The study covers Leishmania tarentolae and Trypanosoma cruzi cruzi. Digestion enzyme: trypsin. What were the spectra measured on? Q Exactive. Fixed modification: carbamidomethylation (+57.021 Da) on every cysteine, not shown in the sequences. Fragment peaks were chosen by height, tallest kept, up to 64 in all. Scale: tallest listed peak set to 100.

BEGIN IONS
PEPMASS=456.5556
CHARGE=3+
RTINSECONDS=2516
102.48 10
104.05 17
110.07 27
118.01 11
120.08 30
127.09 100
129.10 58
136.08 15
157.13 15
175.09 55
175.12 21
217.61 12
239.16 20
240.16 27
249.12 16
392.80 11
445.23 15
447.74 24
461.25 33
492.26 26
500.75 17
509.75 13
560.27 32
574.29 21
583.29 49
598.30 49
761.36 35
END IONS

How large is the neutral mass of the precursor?
A neutral mass of 1366.645 Da follows from (m/z − 1.00728) × 3.

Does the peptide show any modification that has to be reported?
No reportable modification.

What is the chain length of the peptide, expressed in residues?
Residue count: 11.

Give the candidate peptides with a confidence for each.
* AMFEKYHTNAR [confident]

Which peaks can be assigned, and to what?
a2 = 175.09, y9++ = 583.29, y5 = 598.30, y6 = 761.36, y4 = 461.25, Imm-F = 120.08, Imm-H = 110.07, y9-H2O++ = 574.29, y1 = 175.12, Imm-M = 104.05, y8-H2O++ = 500.75, Imm-Y = 136.08, y7++ = 445.23, y8++ = 509.75

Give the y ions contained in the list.
y1, y4, y5, y6, y7, y8 and y9.

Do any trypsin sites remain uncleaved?
The number of missed sites is 1: after K5.

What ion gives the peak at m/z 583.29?
m/z 583.29: y9++, the last 9 residues (FEKYHTNAR), charge 2+.

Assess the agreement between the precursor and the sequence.
From the calculated m/z, 456.5557, an error of -0.2 ppm follows.